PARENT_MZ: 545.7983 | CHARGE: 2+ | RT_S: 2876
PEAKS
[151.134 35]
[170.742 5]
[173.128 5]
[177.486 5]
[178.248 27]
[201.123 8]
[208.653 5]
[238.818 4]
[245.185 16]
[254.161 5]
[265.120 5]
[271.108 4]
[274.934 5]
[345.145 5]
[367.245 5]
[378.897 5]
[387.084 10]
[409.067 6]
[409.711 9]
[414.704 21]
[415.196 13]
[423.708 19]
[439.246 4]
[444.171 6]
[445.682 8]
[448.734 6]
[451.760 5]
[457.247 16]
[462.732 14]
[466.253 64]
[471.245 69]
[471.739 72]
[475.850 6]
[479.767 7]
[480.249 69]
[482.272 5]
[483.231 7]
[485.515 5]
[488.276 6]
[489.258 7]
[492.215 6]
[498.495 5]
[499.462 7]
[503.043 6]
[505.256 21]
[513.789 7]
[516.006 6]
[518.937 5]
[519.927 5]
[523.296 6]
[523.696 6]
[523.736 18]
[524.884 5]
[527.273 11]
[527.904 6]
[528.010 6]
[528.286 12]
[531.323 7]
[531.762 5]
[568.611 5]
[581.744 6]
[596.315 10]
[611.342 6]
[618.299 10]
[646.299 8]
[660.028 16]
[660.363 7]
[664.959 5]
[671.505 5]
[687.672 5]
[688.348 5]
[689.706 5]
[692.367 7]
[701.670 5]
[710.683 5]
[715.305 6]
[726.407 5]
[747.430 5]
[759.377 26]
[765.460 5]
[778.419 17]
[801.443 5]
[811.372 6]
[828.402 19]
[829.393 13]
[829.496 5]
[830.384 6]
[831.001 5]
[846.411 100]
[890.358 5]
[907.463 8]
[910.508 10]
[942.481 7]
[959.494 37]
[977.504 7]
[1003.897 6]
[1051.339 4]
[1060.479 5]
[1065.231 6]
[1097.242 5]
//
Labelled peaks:
y2 +LL: 245.185
y8: 977.504
y8^2+: 489.258
b3 +LPR: 367.245
b4 +D: 482.272
b5 +N: 596.315
b6 +Y: 759.377
b7 +S: 846.411
b7^2+: 423.708
b8 +L: 959.494
b8^2+: 480.249
b7-H2O: 828.402
b7-H2O^2+: 414.704
b7-NH3^2+: 415.196
b8-H2O^2+: 471.245
b8-NH3^2+: 471.739
int. SL-CO: 173.128
int. SL: 201.123
int. PR: 254.161
int. PRDN: 483.231
Proposed peptides: {"LPRDNYSLL": "very high"}
Formula: C49H79N13O15 | Intensity explained: 44% | Backbone bonds with an ion: 7 of 8 | From protein: Rho GTPase-activating protein 25 (ARHGAP25, P42331)

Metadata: Species: Homo sapiens. Conditions of this sample: material: CD34-enriched hematopoietic progenitor cells from mobilized blood; clinical group: benign (no hematological malignancy); extract: HLA class I peptides (W6/32 immunoaffinity); method: nano-LC-MS/MS, Orbitrap Fusion Lumos, CID, positive. The samples were not digested with a protease. Fragment ions were generated by CID.